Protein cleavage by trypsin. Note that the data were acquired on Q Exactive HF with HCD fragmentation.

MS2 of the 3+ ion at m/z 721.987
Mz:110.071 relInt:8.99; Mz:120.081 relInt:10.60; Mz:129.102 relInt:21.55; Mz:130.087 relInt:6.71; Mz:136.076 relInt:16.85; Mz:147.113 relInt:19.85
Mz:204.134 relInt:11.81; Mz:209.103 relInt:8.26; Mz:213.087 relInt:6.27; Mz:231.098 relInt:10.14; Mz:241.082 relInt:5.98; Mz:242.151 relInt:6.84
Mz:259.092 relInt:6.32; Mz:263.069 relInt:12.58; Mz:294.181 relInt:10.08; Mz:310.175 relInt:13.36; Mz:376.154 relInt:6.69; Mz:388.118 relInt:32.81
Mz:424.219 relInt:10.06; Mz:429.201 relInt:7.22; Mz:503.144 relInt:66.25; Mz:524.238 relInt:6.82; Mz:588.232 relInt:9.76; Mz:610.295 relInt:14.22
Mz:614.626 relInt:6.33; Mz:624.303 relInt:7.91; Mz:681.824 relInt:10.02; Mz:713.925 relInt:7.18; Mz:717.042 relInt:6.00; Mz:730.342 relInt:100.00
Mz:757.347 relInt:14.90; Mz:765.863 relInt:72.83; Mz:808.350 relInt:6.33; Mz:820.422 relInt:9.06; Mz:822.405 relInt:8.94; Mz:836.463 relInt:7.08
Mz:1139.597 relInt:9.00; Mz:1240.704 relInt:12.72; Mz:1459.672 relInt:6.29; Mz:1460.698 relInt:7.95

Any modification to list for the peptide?
Yes. On the peptide: oxidation on M3 and carbamidomethylation on C9.

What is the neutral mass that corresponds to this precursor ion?
Neutral mass: 2162.939 Da; formula: (m/z − 1.00728) × 3.

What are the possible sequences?
EEM(+15.99)DIAPDC(+57.02)NHLLWNYK
Posterior probability: 0.99

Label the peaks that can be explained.
y1 147.113
y2 310.175
y3 424.219
y4 610.295
y6 836.463
y9++ 624.303
y10++ 681.824
y11 1459.672
y11++ 730.342
y12++ 765.863
y13++ 822.405
b2 259.092
y1-H2O 129.102
y1-NH3 130.087
y12-NH3++ 757.347
b2-H2O 241.082
b3-H2O 388.118
b4-H2O 503.144
a2 231.098
internal-PD 213.087
internal-M(+15.99)D 263.069
internal-M(+15.99)DI 376.154
immonium H 110.071
immonium Y 136.076

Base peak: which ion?
The peak at m/z 730.342 is assigned to y11++, which represents the last 11 residues (PDCNHLLWNYK), charge 2+.

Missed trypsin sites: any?
No, none.